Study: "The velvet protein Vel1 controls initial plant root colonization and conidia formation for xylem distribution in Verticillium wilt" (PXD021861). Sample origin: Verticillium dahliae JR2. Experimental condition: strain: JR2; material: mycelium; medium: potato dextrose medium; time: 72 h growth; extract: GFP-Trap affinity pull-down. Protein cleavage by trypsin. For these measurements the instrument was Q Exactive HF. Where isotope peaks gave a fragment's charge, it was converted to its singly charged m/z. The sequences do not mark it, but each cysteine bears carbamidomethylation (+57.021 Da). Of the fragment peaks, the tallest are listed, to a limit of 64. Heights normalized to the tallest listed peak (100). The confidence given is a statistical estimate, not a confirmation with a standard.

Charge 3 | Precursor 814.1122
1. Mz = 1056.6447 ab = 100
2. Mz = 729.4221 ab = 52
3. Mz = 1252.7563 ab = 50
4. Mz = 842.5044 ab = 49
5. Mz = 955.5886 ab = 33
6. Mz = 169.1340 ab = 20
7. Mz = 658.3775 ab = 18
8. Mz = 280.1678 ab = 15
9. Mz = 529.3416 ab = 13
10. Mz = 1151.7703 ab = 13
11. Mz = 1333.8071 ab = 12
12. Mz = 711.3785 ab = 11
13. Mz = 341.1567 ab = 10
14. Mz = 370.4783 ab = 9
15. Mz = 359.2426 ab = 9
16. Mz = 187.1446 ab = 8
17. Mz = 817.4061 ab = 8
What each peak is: {"y10": 1056.64, "y7": 729.42, "y12": 1252.76, "y8": 842.50, "y9": 955.59, "y6": 658.38, "y5": 529.34, "b3-H2O": 341.16, "y3": 359.24}
Leading candidate: WTAVNALDLGM[+15.9949]PVTLIAEAVLAR (90%)
Elemental formula: C110H182N28O32S
Precursor error: -2.0 ppm
Bonds covered: 8 of 22
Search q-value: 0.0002
Precursor neutral mass: 2439.315 Da
Residues whose order the peaks leave open: W1-M11, P12-V13, A19-V20, L21-R23